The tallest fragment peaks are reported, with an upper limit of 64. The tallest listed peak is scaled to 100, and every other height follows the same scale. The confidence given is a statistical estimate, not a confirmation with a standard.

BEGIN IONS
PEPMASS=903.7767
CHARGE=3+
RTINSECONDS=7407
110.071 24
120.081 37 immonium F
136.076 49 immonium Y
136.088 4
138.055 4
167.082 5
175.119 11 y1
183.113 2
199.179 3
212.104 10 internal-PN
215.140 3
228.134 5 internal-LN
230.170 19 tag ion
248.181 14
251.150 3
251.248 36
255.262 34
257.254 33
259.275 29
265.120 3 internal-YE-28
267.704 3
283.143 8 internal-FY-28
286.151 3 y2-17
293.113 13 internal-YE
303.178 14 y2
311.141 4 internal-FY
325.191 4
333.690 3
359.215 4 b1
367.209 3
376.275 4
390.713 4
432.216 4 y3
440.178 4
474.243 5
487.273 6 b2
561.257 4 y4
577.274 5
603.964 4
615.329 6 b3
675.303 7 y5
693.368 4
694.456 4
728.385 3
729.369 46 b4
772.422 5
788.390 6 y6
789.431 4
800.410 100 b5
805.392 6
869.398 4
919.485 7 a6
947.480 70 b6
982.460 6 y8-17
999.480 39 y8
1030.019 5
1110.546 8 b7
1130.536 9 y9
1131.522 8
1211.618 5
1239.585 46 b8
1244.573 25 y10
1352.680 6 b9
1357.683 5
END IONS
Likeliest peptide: (+229.16)-EQQNAFYEILNMPNLNEEQR
How sure: 0.99
Chemical formula: C114[13C]4H182N31[15N]O39S; Theoretical neutral mass: 2708.3067 Da; Error: +0.6 ppm; Cleavages seen: 18 of 19; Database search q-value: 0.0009; Source protein: Immunoglobulin G-binding protein A (spa, P38507); Taxon: Staphylococcus aureus; Neutral mass: 2708.308 Da; Order not fixed by the main ion series: P13-N14

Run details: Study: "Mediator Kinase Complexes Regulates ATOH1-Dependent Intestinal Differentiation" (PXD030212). Sample origin: Mus musculus. Organoids lysed in NTEN buffer with protease/phosphatase inhibitors; immunoprecipitation with MED1, MED12, ARID1A or IgG on Protein A/G Dynabeads; TMT isobaric labelling; MS2 acquisition on Orbitrap Exploris 480. Conditions of this sample: material: small intestinal organoids. The peptides result from digestion with trypsin. Acquired on Orbitrap Exploris 480.